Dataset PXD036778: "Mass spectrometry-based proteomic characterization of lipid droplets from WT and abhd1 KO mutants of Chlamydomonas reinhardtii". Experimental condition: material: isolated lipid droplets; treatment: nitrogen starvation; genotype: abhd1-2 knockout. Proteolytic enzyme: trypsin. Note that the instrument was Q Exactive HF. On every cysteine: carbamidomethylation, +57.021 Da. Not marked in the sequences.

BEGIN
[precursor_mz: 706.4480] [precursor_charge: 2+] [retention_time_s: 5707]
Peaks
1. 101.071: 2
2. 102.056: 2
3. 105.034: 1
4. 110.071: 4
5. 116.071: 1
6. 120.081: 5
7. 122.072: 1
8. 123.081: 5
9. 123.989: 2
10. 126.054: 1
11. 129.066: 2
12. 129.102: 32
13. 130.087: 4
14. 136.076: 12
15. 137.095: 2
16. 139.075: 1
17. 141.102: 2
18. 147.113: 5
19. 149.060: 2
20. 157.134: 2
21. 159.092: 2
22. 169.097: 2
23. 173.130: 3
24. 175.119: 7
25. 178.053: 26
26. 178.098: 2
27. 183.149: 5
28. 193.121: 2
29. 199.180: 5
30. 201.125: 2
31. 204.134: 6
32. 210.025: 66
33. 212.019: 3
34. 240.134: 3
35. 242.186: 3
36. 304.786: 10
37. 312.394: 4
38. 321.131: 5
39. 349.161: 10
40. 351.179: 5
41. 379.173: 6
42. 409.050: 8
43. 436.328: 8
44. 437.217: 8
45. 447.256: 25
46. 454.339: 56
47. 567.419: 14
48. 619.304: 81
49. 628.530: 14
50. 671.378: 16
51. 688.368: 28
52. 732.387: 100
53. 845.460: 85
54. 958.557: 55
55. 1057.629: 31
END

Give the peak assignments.
y1	147.113
y2	204.134
y5	447.256
y7	619.304
y8	732.387
y9	845.460
y10	958.557
y11	1057.629
b4	454.339
b5	567.419
y1-H2O	129.102
y1-NH3	130.087
b4-H2O	436.328
a2	199.180
internal LK	242.186

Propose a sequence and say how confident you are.
LLKVIILGDSGVGK (confidence 0.99)

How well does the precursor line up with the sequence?
The error is +0.3 ppm, given a calculated m/z of 706.4478.

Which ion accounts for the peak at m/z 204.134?
That peak, m/z 204.134, is y2: the last 2 residues (GK), charge 1+.